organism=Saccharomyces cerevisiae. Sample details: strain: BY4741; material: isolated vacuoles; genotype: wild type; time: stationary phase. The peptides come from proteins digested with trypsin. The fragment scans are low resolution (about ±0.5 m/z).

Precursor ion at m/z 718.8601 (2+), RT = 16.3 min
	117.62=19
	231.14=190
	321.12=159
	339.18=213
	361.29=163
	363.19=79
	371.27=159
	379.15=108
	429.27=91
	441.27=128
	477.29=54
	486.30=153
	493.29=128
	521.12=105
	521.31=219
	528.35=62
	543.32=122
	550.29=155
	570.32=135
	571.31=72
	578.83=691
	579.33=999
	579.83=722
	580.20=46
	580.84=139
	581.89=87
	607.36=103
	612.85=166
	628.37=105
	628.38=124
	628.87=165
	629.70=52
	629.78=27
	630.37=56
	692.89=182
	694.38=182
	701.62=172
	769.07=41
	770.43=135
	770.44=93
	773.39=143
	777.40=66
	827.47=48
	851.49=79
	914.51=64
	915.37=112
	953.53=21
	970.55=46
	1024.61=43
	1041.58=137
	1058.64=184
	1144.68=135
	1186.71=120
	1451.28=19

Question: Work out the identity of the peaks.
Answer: 441.27 (b_3 +FRH) | 570.32 (b_4 +E) | 770.43 (b_6 +LS) | 429.27 (b_7^2+ +S) | 970.55 (b_8 +L) | 1041.58 (b_9 +A) | 521.31 (b_9^2+) | 578.83 (b_10^2+ +D) | 628.38 (b_11^2+ +V) | 379.15 (y_3-NH3) | 953.53 (b_8-NH3) | 1024.61 (b_9-NH3)

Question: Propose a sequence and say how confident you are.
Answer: FRHELSSLADVY
Chance of being right: 99%
Could also be: -

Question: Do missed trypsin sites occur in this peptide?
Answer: Cleavage did not occur after R2; the total is 1.